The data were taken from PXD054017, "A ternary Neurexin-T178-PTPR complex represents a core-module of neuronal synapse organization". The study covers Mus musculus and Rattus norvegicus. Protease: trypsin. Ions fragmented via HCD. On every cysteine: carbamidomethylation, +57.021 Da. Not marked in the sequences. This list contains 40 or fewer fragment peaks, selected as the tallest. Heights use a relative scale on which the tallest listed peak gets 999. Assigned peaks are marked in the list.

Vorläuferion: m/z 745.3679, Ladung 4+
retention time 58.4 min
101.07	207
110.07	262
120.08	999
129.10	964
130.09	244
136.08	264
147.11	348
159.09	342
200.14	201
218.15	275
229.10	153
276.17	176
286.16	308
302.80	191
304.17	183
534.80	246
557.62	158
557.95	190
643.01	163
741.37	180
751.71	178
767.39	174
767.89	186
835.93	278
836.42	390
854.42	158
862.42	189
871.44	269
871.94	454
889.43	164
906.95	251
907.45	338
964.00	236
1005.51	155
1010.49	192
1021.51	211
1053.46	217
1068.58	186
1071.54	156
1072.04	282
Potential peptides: no confident match